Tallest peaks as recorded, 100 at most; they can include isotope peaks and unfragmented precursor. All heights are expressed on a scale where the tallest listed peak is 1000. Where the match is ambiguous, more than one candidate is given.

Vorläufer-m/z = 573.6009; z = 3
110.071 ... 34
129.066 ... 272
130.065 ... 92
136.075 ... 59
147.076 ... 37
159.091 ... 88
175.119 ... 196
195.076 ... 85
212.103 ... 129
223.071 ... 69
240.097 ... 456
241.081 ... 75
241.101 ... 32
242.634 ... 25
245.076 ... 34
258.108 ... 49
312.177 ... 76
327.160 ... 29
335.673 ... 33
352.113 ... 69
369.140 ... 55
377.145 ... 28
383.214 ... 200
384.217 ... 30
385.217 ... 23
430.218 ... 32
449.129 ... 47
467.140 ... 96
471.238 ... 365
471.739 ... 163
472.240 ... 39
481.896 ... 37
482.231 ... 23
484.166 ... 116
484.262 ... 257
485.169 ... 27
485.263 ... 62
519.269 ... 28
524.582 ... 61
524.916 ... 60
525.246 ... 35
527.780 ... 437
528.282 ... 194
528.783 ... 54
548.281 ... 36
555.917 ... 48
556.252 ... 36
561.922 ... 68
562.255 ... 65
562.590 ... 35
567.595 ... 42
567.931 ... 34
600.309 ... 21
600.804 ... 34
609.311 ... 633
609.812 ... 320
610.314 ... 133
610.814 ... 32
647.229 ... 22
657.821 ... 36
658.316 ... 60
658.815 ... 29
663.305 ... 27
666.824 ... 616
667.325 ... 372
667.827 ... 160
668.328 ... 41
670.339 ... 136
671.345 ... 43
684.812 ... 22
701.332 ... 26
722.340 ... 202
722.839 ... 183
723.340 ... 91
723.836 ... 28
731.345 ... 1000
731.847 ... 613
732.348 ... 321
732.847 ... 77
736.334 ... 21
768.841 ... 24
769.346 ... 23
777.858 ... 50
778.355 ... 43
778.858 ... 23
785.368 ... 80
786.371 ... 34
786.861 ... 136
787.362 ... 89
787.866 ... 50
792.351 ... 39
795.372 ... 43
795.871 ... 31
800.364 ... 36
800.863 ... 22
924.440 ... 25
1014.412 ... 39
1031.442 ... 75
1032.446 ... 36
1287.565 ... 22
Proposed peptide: EQEDYIRDWTAHR [99%]
PTMs: none
Chemical formula: C74H107N23O25
Monoisotopic mass: 1717.7808 Da
Error: +0.0 ppm
Precursor neutral mass: 1717.781 Da
Ion assignments: 731.345 y11++, 609.311 y9++, 666.824 y10++, 731.847 y11++ isotope, 240.097 b2-H2O, 527.780 y8++, 667.325 y10++ isotope, 471.238 y7++, 732.348 y11++ 2nd isotope, 609.812 y9++ isotope, 484.262 y4, 722.340 y11-H2O++, 383.214 y3, 175.119 y1, 528.282 y8++ isotope, 722.839 y11-H2O++ isotope, 471.739 y7++ isotope, 667.827 y10++ 2nd isotope, 786.861 y12-NH3++, 670.339 y5, 610.314 y9++ 2nd isotope, 484.166 b4-H2O, 723.340 y11-H2O++ 2nd isotope, 787.362 y12-NH3++ isotope, 159.091 immonium W, 785.368 y6, 732.847 y11++ 3rd isotope, 312.177 y2, 241.081 b2-NH3, 1031.442 b8-H2O, 485.263 y4 isotope, 658.316 y10-NH3++, 136.075 immonium Y, 369.140 b3-H2O, 528.783 y8++ 2nd isotope, 787.866 y12-NH3++ 2nd isotope, 258.108 b2, 671.345 y5 isotope, 795.372 y12++, 567.595 parent-H2O+++, 668.328 y10++ 3rd isotope, 472.240 y7++ 2nd isotope, 657.821 y10-H2O++, 548.281 internal DYIR, 1032.446 b8-H2O isotope, 786.371 y6 isotope, 110.071 immonium H, 245.076 internal ED, 567.931 parent-H2O+++ isotope, 335.673 y5++, 241.101 b2-H2O isotope, 610.814 y9++ 3rd isotope, 795.871 y12++ isotope, 384.217 y3 isotope, 327.160 y5-NH3++, 658.815 y10-NH3++ isotope, 519.269 y8-NH3++, 723.836 y11-H2O++ 3rd isotope, 485.169 b4-H2O isotope, 242.634 y4++, 924.440 y7-NH3, 385.217 internal IRD, 647.229 b5-H2O, 600.309 y9-H2O++

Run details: Organism: Homo sapiens. Proteins were proteolysed with trypsin. The fragments were produced by HCD.